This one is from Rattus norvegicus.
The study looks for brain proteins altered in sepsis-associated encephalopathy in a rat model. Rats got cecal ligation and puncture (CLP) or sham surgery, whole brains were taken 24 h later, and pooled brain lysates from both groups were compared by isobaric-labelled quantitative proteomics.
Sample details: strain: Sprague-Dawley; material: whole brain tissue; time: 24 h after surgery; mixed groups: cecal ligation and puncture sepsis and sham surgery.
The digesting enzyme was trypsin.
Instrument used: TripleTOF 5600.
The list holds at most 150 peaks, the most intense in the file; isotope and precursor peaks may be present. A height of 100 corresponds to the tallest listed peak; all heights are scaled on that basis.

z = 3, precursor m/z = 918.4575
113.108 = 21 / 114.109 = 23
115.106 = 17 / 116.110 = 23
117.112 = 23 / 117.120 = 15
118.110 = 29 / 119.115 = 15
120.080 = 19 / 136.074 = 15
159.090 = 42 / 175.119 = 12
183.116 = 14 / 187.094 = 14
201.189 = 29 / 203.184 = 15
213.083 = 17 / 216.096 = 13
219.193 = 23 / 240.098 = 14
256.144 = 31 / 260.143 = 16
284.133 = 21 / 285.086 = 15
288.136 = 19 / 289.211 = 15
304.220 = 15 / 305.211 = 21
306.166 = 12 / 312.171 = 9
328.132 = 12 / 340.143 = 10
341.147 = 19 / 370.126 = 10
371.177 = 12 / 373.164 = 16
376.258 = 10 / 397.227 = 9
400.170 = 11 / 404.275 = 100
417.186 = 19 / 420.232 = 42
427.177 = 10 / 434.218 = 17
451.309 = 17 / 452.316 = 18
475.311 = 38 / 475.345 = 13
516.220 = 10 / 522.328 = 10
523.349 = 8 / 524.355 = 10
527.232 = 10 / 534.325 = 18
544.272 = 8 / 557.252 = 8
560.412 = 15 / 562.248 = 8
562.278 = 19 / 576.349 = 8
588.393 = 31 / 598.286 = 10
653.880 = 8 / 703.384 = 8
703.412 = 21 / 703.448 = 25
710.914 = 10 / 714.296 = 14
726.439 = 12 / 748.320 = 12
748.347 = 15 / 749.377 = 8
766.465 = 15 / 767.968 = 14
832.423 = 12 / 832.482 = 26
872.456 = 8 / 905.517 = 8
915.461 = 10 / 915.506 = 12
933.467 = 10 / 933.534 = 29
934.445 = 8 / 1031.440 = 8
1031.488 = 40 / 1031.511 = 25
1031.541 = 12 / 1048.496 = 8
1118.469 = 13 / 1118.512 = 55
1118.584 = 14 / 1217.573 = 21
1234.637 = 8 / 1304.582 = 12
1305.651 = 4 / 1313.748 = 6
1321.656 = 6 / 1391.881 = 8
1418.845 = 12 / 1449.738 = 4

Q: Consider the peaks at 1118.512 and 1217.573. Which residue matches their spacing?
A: A difference of 99.061 is observed; it matches valine (V), residue mass 99.068.

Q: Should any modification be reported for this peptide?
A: Yes, an iTRAQ 8-plex tag on the N-terminus.

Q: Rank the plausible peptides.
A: (itraq8)-VAIDETWDSQSVSPWWQQMR
P(correct): 99%

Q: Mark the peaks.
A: reporter 113.108; reporter 114.109; reporter 115.106; reporter 116.110; reporter 117.112; reporter 117.120; reporter 118.110; reporter 119.115; Imm-W 159.090; y1 175.119; cleaved tag 305.211; b1 404.275; y3-17 417.186; y3 434.218; b2 475.311; int. SPWW 557.252; a3 560.412; y4 562.278; b3 588.393; y5 748.347; b5 832.482; b6-18 915.506; b6 933.534; y6 934.445; y7 1031.488; y8 1118.512; y9 1217.573; b8 1234.637; b9 1321.656; b10 1449.738

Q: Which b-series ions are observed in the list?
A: b1, b2, b3, b5, b6, b8, b9 and b10.